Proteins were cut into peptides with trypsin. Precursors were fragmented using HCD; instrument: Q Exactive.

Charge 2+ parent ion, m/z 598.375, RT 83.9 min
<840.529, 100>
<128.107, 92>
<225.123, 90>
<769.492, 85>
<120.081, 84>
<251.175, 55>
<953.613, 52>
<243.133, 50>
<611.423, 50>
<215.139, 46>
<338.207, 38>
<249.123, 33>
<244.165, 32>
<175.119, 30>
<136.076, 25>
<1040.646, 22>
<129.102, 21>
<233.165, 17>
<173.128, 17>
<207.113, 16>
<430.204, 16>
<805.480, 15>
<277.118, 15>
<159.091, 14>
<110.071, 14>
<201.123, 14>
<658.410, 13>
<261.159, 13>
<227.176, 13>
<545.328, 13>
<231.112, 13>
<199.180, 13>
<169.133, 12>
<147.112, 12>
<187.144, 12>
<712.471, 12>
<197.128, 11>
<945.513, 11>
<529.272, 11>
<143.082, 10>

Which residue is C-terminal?
R = arginine.

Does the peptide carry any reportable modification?
Yes. On the peptide: acetylation on the N-terminus.

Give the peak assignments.
175.119: y1 +R; 611.423: y5; 712.471: y6 +T; 769.492: y7 +G; 840.529: y8 +A; 953.613: y9 +L; 1040.646: y10 +S; 243.133: b2 +(ac)-LS; 225.123: b2-H2O; 338.207: b3-H2O; 128.107: a1; 215.139: a2; 173.128: SL-CO internal; 199.180: LI-CO internal; 201.123: SL internal; 227.176: LI internal

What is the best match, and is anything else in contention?
(ac)-LSLAGTPLILR
Confidence: high, 85%
Competing matches: none of these (very low, 15%)

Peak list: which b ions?
b2.